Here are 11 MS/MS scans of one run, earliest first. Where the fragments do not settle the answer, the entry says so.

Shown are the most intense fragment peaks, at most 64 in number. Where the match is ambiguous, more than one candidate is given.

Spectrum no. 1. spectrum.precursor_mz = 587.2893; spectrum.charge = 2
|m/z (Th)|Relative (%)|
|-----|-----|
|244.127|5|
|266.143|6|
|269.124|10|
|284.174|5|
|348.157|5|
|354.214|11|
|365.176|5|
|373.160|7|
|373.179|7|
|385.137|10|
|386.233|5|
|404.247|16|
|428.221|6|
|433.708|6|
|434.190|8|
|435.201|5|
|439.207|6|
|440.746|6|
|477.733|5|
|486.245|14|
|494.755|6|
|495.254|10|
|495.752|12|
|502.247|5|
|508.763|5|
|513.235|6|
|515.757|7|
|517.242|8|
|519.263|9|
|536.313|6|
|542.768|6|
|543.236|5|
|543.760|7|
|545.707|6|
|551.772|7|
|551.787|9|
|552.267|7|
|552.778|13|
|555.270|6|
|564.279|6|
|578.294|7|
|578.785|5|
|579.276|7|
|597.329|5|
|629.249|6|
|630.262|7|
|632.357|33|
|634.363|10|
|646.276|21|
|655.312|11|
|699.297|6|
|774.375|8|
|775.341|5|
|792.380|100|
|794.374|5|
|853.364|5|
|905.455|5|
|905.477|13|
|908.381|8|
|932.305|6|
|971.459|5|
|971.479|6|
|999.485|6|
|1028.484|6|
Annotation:
404.25	y_3 +KEK
519.26	y_4 +D
632.36	y_5 +I
792.38	y_6 +C[Carbamidomethyl]
905.48	y_7 +L
494.76	y_8^2 +T[Dehydrated]
551.79	y_9^2 +N
269.12	b_3 +ANT[Dehydrated]
655.31	b_6 +LC[Carbamidomethyl]I
386.23	y_3-H2O
502.25	y_4-NH3
774.38	y_6-H2O
971.48	y_8-NH3
486.25	y_8-NH3^2
542.77	y_9-H2O^2
365.18	b_4-NH3
578.29	precursor-H2O^2
578.79	precursor-NH3^2
244.13	internal DK
517.24	internal C[Carbamidomethyl]IDK
Top candidate: ANT[Dehydrated]LC[Carbamidomethyl]IDKEK
Reliability: very likely
Calculated mass: 1172.5860 Da

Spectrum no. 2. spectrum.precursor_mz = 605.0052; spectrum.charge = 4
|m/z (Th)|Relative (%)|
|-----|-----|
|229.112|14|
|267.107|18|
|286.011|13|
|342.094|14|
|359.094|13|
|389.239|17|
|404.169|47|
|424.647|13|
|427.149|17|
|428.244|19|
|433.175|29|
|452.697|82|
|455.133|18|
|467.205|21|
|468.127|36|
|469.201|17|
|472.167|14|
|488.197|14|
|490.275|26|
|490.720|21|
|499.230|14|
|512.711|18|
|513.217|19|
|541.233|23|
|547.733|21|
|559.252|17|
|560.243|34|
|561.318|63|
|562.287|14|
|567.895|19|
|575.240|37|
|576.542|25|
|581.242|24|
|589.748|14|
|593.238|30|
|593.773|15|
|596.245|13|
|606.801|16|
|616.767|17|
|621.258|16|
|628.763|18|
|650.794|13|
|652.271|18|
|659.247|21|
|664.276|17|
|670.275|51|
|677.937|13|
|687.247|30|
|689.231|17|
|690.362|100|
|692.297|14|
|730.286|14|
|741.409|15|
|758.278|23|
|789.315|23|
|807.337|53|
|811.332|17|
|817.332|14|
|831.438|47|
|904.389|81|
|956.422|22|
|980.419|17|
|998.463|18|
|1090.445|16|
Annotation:
541.23	y_4
670.28	y_5 +E
807.34	y_6 +H
404.17	y_6^2
904.39	y_7 +P
452.70	y_7^2
1090.45	y_9 +AD
581.24	y_10^2 +A
616.77	y_11^2 +A
513.22	b_8^2
593.24	b_9^2 +C[Carbamidomethyl]
628.76	b_10^2 +A
664.28	b_11^2 +A
652.27	y_5-H2O
789.32	y_6-H2O
687.25	internal PHEC[Carbamidomethyl]Y
758.28	internal PHEC[Carbamidomethyl]YA
Top candidate: YETTLEKC[Carbamidomethyl]C[Carbamidomethyl]AAADPHEC[Carbamidomethyl]YAK
Reliability: very likely
Calculated mass: 2416.0134 Da
Termini: one end was not made by the enzyme

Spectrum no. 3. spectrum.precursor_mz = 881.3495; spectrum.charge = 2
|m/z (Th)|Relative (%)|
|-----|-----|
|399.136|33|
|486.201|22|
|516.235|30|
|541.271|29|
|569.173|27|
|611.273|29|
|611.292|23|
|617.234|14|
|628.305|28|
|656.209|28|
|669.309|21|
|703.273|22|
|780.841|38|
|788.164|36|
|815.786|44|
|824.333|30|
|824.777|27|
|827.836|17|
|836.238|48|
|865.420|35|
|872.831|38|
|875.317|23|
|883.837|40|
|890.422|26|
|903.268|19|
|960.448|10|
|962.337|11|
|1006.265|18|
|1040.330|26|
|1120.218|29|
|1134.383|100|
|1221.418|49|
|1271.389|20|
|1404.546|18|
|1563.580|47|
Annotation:
399.14	y_3 +GC[Carbamidomethyl]Y
656.21	y_5 +PC[Carbamidomethyl]
1134.38	y_9
1221.42	y_10 +S
824.33	y_14^2
541.27	b_5
628.31	b_6 +S
611.27	b_6-NH3
1563.58	b_14-NH3
872.83	precursor-NH3^2
Top candidate: NAVQQSPEHDPC[Carbamidomethyl]GC[Carbamidomethyl]Y
Reliability: likely

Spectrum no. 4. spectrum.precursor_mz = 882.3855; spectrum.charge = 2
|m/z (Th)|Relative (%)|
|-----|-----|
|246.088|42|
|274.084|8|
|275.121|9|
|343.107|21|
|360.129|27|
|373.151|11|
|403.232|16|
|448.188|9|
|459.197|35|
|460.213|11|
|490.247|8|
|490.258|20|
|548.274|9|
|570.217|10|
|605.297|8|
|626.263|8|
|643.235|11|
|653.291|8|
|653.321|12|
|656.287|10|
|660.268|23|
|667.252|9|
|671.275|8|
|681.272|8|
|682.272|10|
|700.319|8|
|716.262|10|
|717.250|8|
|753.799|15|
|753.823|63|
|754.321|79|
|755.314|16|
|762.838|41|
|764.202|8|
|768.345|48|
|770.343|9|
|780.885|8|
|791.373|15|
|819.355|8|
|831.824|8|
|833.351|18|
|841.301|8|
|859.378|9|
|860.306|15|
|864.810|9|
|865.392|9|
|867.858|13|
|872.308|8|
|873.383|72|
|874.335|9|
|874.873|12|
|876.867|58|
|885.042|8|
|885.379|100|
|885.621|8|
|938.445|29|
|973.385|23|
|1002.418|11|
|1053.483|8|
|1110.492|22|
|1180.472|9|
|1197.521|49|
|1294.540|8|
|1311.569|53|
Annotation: nothing assigned
Top candidate: unknown

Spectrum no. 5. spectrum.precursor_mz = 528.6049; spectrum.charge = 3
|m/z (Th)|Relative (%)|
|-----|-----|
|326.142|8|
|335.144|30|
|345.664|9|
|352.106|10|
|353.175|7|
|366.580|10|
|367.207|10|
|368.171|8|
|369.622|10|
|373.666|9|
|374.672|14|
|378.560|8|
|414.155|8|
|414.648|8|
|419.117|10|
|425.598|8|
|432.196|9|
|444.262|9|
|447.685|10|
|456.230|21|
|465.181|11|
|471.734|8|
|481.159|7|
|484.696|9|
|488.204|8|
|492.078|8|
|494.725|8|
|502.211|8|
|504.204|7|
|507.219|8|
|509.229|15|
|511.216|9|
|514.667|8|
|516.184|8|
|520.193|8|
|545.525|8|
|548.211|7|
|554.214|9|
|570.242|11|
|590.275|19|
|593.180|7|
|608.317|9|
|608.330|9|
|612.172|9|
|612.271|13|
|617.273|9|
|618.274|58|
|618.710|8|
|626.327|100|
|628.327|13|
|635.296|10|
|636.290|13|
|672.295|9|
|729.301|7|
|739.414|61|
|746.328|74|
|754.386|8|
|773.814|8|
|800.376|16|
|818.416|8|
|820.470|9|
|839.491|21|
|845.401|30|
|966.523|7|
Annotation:
456.23	y_4
626.33	y_6 +VA
739.41	y_7 +L
966.52	y_9 +QV
335.14	b_3 +HS[Dehydrated]Q
432.20	b_4 +P
618.27	b_5 +W
746.33	b_6 +Q
373.67	b_6^2
845.40	b_7 +V
608.32	b_11^2
608.33	y_6-H2O
820.47	y_8-H2O
729.30	b_6-NH3
Top candidate: HS[Dehydrated]QPWQVLVASHGR
Reliability: very likely
Calculated mass: 1582.8117 Da

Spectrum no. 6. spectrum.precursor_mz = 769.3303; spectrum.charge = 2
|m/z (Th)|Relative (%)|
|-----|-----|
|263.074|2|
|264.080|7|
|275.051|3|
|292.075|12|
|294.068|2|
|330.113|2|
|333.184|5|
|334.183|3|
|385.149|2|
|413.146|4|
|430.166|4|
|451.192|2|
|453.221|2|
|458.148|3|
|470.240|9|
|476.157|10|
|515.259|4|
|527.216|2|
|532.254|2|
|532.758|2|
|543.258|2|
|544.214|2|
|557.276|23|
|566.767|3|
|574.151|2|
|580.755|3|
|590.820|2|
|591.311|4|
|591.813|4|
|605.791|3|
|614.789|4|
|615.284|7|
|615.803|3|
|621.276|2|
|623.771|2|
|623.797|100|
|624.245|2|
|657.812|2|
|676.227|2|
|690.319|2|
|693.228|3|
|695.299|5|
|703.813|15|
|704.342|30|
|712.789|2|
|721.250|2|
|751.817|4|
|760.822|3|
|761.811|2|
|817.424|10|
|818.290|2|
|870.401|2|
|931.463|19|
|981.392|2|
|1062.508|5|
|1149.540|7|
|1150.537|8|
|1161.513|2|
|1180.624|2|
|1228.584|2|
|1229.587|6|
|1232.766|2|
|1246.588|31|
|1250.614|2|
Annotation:
333.18	y_3 +GTR
470.24	y_4 +H
557.28	y_5 +S
704.34	y_6 +F
817.42	y_7 +L
931.46	y_8 +N
1062.51	y_9 +M
1149.54	y_10 +S
1246.59	y_11 +P
623.80	y_11^2
703.81	y_12^2 +C[Carbamidomethyl]
292.08	b_2 +MC[Carbamidomethyl]
476.16	b_4 +PS
721.25	b_6 +MN
981.39	b_8 +LF
453.22	y_4-NH3
566.77	y_10-NH3^2
1228.58	y_11-H2O
614.79	y_11-H2O^2
615.28	y_11-NH3^2
695.30	y_12-NH3^2
458.15	b_4-H2O
264.08	a_2
760.82	precursor-NH3^2
543.26	internal PSMNL
690.32	internal PSMNLF
1150.54	y_10+i
Top candidate: MC[Carbamidomethyl]PSMNLFSHGTR
Reliability: near certain
Calculated mass: 1536.6636 Da
Termini: one end was not made by the enzyme

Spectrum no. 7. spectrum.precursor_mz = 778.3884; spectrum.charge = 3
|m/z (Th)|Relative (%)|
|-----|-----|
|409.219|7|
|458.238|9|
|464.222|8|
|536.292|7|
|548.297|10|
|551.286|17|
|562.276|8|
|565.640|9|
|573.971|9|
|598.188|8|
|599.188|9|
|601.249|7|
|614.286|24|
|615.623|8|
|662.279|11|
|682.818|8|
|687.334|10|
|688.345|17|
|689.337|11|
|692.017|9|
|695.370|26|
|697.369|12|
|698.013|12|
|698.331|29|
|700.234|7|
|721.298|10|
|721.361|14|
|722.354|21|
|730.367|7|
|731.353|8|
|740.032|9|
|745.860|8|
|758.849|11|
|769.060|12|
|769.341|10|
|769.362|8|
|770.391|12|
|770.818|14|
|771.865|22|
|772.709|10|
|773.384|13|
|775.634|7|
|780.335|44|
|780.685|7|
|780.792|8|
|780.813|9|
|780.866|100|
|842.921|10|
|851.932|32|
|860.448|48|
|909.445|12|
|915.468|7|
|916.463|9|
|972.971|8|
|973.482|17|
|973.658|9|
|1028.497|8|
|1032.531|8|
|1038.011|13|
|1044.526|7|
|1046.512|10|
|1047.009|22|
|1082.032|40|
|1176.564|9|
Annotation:
409.22	y_3 +AYR
551.29	y_5 +AA
688.35	y_6 +H
915.47	y_8 +NL
458.24	y_8^2
1044.53	y_9 +E
697.37	y_12^2 +HVI
860.45	y_15^2 +PQT
972.97	y_17^2 +QN[Ammonia-loss]
1046.51	y_18^2 +F
698.01	y_18^3
1082.03	y_19^2 +A
614.29	b_6
1176.56	b_11
851.93	y_15-NH3^2
1038.01	y_18-NH3^2
772.71	precursor-NH3^3
464.22	internal PQTH
1047.01	y_18^2+i
Top candidate: AVAFQN[Ammonia-loss]PQTHVIENLHAAAYR
Reliability: toss-up
Alternatives: AVAFQ[Ammonia-loss]NPQTHVIENLHAAAYR (long shot); AVAFQNPQ[Ammonia-loss]THVIENLHAAAYR (long shot)
Localization is not certain.

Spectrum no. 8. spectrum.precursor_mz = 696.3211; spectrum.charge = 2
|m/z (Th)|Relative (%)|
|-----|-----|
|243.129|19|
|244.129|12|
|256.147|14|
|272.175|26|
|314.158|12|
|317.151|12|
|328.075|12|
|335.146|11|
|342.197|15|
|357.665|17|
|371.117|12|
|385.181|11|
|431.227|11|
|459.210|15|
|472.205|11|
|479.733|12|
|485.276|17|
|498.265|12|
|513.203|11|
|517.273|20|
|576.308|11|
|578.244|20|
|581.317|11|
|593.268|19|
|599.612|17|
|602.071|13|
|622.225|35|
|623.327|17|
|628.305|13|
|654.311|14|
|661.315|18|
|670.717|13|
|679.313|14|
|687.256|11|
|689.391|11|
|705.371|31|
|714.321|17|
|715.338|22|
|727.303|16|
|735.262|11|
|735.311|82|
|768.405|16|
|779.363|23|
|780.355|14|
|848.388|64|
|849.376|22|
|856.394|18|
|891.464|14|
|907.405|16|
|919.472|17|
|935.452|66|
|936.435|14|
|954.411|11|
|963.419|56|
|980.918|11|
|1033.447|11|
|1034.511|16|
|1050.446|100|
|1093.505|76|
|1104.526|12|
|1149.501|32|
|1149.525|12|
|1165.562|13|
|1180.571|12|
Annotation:
622.23	y_5
735.31	y_6 +I
848.39	y_7 +L
963.42	y_8 +D
1050.45	y_9 +S
1149.53	y_10 +V
243.13	b_2 +EI
342.20	b_3 +V
Top candidate: EIVSDLIDS[Dehydrated]C[Carbamidomethyl]MK
Reliability: toss-up
Alternatives: EIVSDLID[Dehydrated]SC[Carbamidomethyl]MK (toss-up)
Localization is not certain.

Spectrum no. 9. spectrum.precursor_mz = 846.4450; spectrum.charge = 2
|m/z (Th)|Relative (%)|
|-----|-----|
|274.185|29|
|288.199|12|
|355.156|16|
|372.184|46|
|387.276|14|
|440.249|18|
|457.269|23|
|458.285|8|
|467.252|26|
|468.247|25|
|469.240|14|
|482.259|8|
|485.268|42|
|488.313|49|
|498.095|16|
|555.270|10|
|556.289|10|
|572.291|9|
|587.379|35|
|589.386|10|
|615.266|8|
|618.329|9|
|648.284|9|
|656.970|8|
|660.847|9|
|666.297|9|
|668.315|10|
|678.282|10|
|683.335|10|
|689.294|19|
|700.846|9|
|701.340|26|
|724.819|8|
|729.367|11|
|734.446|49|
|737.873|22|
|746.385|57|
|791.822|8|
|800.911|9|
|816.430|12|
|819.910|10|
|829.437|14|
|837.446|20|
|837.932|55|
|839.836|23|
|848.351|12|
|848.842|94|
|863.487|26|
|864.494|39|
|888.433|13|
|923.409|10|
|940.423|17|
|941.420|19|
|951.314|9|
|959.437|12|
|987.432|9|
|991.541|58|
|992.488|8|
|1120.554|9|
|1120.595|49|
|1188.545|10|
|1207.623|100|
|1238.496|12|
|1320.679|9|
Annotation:
274.19	y_2 +VR
387.28	y_3 +I
488.31	y_4 +T
587.38	y_5 +V
734.45	y_6 +F
863.49	y_7 +E
991.54	y_8 +Q
1120.60	y_9 +E
1207.62	y_10 +S
1320.68	y_11 +L
660.85	y_11^2
746.39	y_13^2 +GN
372.18	b_4
485.27	b_5 +L
572.29	b_6 +S
701.34	b_7 +E
737.87	y_13-NH3^2
355.16	b_4-NH3
467.25	b_5-H2O
468.25	b_5-NH3
555.27	b_6-NH3
683.34	b_7-H2O
940.42	b_9-H2O
941.42	b_9-NH3
457.27	a_5
837.45	precursor-H2O^2
837.93	precursor-NH3^2
Top candidate: TVGNLSEQEFVTIVR
Reliability: near certain
Calculated mass: 1690.8890 Da
Termini: one end was not made by the enzyme

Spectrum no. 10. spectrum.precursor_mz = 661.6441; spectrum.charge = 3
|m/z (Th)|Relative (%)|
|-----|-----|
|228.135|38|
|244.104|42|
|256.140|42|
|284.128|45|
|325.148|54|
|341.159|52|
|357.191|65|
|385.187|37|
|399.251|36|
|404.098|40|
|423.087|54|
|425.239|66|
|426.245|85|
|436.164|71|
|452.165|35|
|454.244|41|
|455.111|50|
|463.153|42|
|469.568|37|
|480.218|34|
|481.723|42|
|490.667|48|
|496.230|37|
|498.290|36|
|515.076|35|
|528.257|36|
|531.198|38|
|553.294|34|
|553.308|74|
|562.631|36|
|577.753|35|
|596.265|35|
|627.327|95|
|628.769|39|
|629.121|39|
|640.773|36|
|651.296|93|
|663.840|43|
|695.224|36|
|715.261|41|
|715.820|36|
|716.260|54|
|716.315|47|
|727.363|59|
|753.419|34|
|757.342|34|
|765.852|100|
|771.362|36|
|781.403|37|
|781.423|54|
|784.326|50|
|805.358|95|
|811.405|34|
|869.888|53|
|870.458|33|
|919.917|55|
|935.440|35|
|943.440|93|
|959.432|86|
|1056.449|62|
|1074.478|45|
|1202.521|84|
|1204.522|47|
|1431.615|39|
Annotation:
805.36	y_6
959.43	y_8 +PG
480.22	y_8^2
1202.52	y_10 +EN
651.30	y_11^2 +V
715.82	y_12^2 +E
943.44	y_16^2
341.16	b_3 +PWG
454.24	b_4 +I
553.31	b_5 +V
781.42	b_7 +EV
1056.45	y_9-NH3
256.14	a_2
426.25	a_4
357.19	internal WGI
452.17	internal PGHC[Carbamidomethyl]
716.32	y_12^2+i
Top candidate: PWGIVEVENPGHC[Carbamidomethyl]DFVK
Reliability: near certain
Calculated mass: 1981.9356 Da
Termini: one end was not made by the enzyme

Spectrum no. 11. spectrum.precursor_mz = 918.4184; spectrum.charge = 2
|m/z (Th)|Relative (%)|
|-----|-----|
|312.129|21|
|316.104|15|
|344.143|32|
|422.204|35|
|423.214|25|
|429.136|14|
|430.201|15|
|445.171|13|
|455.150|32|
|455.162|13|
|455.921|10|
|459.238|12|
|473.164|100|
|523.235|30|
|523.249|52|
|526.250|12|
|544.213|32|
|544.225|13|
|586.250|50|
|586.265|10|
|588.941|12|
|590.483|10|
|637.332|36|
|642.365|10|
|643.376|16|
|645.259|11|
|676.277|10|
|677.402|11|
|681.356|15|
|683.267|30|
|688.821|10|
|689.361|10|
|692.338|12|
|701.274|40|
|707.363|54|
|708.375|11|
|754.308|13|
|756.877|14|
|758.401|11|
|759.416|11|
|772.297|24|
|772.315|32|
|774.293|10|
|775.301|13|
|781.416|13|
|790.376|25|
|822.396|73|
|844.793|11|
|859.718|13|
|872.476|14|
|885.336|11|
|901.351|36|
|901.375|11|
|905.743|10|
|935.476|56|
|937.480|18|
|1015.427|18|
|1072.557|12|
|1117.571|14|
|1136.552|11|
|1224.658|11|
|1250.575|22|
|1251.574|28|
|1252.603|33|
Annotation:
422.20	y_3 +QM[Oxidation]K
523.25	y_4 +T
707.36	y_6 +AL
822.40	y_7 +D
935.48	y_8 +I
1250.58	y_11 +DAE
790.38	y_14^2 +TDL
473.16	b_4
586.25	b_5 +L
701.27	b_6 +D
772.32	b_7 +A
901.35	b_8 +E
689.36	y_6-H2O
758.40	y_7-CH4SO
459.24	y_8-H2O^2
455.16	b_4-H2O
683.27	b_6-H2O
754.31	b_7-H2O
445.17	a_4
344.14	internal DLD
1251.57	y_11+i
Top candidate: C[Pyro-carbamidomethyl]LTDLDAEIDALTQM[Oxidation]K
Reliability: likely

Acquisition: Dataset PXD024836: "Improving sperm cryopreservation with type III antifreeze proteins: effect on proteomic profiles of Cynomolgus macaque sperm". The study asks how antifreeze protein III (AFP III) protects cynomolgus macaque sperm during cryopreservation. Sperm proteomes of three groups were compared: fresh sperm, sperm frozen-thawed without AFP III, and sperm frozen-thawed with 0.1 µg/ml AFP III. Washed sperm were sonicated in lysis buffer, and protein was quantified by BCA and digested with trypsin. Peptides were separated on a 25 cm C18 column with a nanoElute UHPLC and analysed label-free on a timsTOF Pro in PASEF mode. Sample details: organism: Macaca fascicularis; material: sperm. Proteolytic enzyme: trypsin. Instrument used: timsTOF Pro.